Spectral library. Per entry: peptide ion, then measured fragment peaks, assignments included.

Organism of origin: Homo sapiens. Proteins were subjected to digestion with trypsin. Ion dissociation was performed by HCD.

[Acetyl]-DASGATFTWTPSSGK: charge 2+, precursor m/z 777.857
120.080:10% [Imm-F]|129.102:7% [y1-H2O]|147.111:7% [y1]|159.075:11%|169.059:4%|187.071:21%|
195.591:5%|201.086:22% [a2]|201.122:7%|204.133:9% [y2]|211.071:9% [b2-H2O]|221.128:8%|
229.081:14% [b2]|244.129:6%|256.092:9%|258.146:4%|272.124:11% [int(PSS)]|291.166:8% [y3]|
313.114:26%|316.114:11% [b3]|331.123:30%|355.124:13% [b4-H2O]|371.192:6%|372.197:6%|
373.137:10% [b4]|378.201:8% [y4]|382.461:4%|384.185:5%|402.195:16%|412.177:4%|
428.722:4%|430.194:7%|444.176:7% [b5]|457.239:6% [y5-H2O]|475.250:100% [y5]|485.282:6%|
513.234:4%|527.218:9% [b6-H2O]|531.242:7%|576.298:32% [y6]|637.284:4%|660.302:6%|
678.309:4%|755.349:6%|760.368:8%|763.379:4%|769.868:7%|795.366:4%|
863.429:6% [y8]|864.440:10%|879.422:35%|1011.515:8%|1026.479:26%|1109.549:4%|
1112.534:15%|1113.563:7%|1127.531:68%|1128.570:4%|1226.623:9%|1240.629:12%|
1283.653:10%|1328.669:6%|1386.949:4%|1532.925:4%
Probability correct: 99%

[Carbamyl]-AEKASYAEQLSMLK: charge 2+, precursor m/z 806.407
120.081:28%|127.087:36%|129.102:35% [y1-H2O]|130.087:12% [y1-NH3]|136.076:30% [Imm-Y]|144.113:12%|
147.113:21% [y1]|173.092:22% [int(AE-CO)]|181.097:8%|198.124:8%|201.087:31% [int(AE)]|201.123:8% [int(LS)]|
218.113:12%|226.118:10%|243.145:10%|245.092:8%|260.197:25% [y2]|262.118:35%|
310.139:31%|311.171:8% [int(EKA-H2O)]|324.130:11%|327.165:7%|329.144:9% [int(AEQ)]|329.182:8% [int(EKA)]|
355.160:25% [b3-NH3]|368.156:8%|372.187:58% [b3]|391.238:11% [y3]|400.219:10%|411.163:7%|
419.191:8%|425.181:10%|426.193:13%|443.223:14% [b4]|478.269:42% [y4]|495.218:7%|
506.234:8%|584.272:12%|591.352:17% [y5]|618.825:11%|652.312:9%|682.384:10%|
684.853:10%|719.410:11% [y6]|784.901:17%|785.401:18%|797.404:11% [precursor-H2O++]|798.416:11%|
848.454:32% [y7]|910.495:11%|911.506:17%|912.495:9%|919.490:68% [y8]|948.486:28%|
988.515:8%|1024.600:13%|1025.581:8%|1035.526:17%|1082.556:55% [y9]|1169.586:100% [y10]|
1184.619:11%|1240.625:73% [y11]|1348.678:8%|1394.693:8%
Probability correct: 95%